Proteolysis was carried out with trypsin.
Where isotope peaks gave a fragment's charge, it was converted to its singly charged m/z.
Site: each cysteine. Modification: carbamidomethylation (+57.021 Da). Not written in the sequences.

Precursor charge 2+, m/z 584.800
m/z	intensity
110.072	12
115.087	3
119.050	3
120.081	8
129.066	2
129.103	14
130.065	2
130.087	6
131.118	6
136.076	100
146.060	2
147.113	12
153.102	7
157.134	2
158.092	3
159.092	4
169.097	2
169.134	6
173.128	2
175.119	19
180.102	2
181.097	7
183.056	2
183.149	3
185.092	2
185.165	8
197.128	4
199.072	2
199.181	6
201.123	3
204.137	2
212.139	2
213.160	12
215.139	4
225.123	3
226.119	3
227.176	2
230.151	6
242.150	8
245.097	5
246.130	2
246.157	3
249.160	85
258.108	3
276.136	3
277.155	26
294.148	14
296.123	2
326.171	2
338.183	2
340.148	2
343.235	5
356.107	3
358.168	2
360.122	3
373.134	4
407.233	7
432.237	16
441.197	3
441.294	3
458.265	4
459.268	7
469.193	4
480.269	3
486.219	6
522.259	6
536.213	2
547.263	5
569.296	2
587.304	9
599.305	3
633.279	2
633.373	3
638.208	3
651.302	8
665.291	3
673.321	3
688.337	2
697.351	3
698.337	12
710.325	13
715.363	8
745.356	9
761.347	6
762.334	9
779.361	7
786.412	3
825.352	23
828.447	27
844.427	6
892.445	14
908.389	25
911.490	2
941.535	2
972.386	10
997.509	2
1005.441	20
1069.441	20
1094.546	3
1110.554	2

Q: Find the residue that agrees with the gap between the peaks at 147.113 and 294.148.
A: Delta = 147.035; match: methionine (M) with oxidation (residue mass 147.035).

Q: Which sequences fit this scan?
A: YIIQEDLM[Oxidation]K
ID confidence: secure, 99%

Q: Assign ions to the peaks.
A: y1 (147.113); y2 (294.148); y3 (407.233); y4 (522.259); y5 (651.302); y6 (779.361); y7 (892.445); b2 (277.155); y1-H2O (129.103); y1-NH3 (130.087); y2-CH4SO (230.151); y2-H2O (276.136); y3-CH4SO (343.235); y5-CH4SO (587.304); y6-CH4SO (715.363); y6-H2O (761.347); y6-NH3 (762.334); y7-CH4SO (828.447); y8-CH4SO (941.535); a2 (249.160); int(II-CO) (199.181); int(II) (227.176); int(IQ) (242.150); int(QE) (258.108); int(QED) (373.134); int(IQED) (486.219); immonium Y (136.076)

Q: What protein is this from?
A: SFRICE_025319 (SFRICE_025319, A0A2H1WKA2, Spodoptera frugiperda), residues 380 to 388 (other genes whose proteins hold it: 2).

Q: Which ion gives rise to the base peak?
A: Identity of m/z 136.076: immonium Y - the immonium ion of tyrosine.

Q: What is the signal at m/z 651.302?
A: m/z 651.302 is identified as y5, representing the last 5 residues (EDLMK), charge 1+.